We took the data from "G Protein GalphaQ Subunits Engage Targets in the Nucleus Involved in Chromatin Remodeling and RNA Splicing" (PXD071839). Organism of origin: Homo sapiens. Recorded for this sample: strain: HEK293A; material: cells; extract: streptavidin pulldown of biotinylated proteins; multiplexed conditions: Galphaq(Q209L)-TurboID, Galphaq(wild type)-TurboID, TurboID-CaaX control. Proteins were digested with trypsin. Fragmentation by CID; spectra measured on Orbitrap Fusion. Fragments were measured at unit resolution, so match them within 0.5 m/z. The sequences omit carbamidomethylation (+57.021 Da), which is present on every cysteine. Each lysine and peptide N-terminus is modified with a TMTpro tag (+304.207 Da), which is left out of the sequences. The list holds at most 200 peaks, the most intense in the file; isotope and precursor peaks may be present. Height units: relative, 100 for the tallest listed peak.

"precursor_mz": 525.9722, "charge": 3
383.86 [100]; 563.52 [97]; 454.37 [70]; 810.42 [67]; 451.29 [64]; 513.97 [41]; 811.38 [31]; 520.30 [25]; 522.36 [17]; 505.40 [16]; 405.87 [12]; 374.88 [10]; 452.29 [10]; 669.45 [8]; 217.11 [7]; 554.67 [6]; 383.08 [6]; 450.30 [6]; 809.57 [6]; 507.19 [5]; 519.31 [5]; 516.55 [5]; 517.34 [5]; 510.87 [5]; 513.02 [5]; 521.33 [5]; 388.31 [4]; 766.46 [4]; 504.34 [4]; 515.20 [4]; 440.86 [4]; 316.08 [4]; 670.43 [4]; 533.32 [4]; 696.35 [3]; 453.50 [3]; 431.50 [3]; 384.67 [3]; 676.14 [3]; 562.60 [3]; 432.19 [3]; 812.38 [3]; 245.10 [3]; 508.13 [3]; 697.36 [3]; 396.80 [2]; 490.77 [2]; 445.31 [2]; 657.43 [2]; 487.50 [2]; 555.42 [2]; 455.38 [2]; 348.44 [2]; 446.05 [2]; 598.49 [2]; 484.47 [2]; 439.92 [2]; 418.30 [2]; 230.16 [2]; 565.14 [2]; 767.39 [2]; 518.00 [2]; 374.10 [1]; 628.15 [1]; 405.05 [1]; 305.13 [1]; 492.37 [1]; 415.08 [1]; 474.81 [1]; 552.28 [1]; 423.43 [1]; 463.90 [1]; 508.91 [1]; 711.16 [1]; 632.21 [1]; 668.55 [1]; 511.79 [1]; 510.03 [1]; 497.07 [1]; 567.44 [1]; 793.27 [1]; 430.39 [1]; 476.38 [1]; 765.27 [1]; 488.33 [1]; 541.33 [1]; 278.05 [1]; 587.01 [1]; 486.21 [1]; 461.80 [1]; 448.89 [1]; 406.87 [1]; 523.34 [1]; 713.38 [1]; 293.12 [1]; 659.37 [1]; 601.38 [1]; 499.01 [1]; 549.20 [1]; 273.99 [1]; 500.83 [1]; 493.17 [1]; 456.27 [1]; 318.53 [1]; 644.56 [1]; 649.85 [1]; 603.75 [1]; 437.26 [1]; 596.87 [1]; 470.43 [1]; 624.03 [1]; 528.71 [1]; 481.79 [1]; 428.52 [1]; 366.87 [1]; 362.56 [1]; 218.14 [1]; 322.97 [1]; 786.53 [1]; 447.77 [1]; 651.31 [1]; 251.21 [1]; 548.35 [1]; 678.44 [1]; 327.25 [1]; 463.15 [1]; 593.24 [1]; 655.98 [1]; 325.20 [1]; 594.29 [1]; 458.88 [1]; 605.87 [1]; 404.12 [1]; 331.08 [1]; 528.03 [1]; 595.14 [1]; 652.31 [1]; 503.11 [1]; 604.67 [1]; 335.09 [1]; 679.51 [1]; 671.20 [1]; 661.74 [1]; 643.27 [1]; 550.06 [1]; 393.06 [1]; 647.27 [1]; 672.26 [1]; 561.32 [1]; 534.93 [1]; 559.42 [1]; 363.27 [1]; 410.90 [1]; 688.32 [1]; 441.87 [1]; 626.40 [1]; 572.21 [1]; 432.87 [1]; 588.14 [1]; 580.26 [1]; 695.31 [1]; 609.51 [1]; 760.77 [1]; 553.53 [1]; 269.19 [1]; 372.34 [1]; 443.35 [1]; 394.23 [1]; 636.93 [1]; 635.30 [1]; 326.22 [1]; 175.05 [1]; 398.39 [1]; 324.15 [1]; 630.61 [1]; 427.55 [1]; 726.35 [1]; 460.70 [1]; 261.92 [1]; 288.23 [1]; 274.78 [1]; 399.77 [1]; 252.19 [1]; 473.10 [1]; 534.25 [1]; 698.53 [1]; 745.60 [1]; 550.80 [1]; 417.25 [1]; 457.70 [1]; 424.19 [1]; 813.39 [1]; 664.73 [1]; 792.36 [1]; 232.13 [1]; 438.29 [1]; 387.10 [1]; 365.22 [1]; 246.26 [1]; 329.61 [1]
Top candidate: IDYNPFAK (confidence 0.99)
Mods: only the fixed ones | Monoisotopic mass: 1574.8954 Da | Precursor mass error: -0.4 ppm | Intensity explained: 65% | Bond coverage: 6 of 7 | From protein: MAX gene-associated protein (MGA, Q8IWI9) | Residues: 249-256 | Observed mass: 1574.895 Da
Assigned peaks: [(383.86, "y(4) 2+"), (405.87, "b(4) 2+"), (440.86, "y(5) 2+"), (451.29, "y(1)"), (452.29, "y(1) M+1"), (454.37, "b(5) 2+"), (504.34, "y(2)-H2O"), (505.40, "a(2) or y(2)-NH3"), (520.30, "prec-H2O 3+"), (522.36, "y(2)"), (523.34, "y(2) M+1"), (533.32, "b(2)"), (534.25, "b(2) M+1"), (563.52, "b(7) 2+"), (669.45, "y(3)"), (670.43, "y(3) M+1"), (696.35, "b(3)"), (766.46, "y(4)"), (767.39, "y(4) M+1"), (810.42, "b(4)"), (811.38, "b(4) M+1")]